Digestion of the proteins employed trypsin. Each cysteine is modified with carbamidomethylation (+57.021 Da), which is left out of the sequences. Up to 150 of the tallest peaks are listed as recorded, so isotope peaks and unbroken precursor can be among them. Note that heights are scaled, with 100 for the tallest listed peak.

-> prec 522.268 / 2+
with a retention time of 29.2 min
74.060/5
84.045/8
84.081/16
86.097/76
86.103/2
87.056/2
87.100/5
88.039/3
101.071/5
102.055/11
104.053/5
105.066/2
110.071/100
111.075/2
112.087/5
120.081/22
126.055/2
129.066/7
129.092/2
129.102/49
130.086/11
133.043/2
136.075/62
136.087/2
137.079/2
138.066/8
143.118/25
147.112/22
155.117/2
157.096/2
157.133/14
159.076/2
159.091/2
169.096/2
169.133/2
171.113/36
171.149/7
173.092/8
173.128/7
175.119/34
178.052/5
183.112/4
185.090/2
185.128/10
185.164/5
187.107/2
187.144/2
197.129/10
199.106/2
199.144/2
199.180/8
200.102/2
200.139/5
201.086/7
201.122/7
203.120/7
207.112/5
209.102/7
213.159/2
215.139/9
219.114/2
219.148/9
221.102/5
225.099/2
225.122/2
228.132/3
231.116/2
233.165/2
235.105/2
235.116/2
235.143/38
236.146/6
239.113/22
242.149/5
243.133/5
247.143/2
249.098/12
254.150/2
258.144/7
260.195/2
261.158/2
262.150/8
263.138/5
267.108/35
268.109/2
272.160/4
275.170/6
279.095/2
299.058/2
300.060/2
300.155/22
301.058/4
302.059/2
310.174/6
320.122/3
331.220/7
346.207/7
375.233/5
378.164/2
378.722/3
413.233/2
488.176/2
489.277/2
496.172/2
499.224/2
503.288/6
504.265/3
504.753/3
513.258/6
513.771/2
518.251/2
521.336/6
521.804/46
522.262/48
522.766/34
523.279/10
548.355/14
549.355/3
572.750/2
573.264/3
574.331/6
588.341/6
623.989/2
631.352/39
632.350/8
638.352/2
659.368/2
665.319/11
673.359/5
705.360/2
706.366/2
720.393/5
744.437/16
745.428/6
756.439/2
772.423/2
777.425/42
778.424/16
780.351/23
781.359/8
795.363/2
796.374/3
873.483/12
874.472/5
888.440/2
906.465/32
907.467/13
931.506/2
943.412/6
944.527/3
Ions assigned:
m/z 84.045: E-H2O immonium
m/z 86.097: L/I immonium
m/z 87.100: L/I immonium 13C
m/z 88.039: D immonium
m/z 102.055: E immonium
m/z 110.071: H immonium
m/z 111.075: H immonium 13C
m/z 112.087: R-NH3 immonium
m/z 120.081: F immonium
m/z 175.119: y1
m/z 239.113: a2
m/z 249.098: b2-H2O
m/z 267.108: b2
m/z 268.109: b2 13C
m/z 320.122: int. GDF
m/z 496.172: b5
m/z 513.258: prec-H2O++
m/z 522.262: prec++
m/z 522.766: prec++ 13C
m/z 548.355: y4
m/z 549.355: y4 13C
m/z 720.393: y6
m/z 777.425: y7
m/z 778.424: y7 13C
m/z 906.465: y8
m/z 907.467: y8 13C
Possible identities:
1. HEGGDFILR, very strong, 98%
Modifications: none
Molecular formula: C46H70N14O14
Monoisotopic mass: 1042.5196 Da
Bond coverage: 5 of 8
Neutral mass: 1042.521 Da
Order not shown by the fragments: G4-D5, F6-L8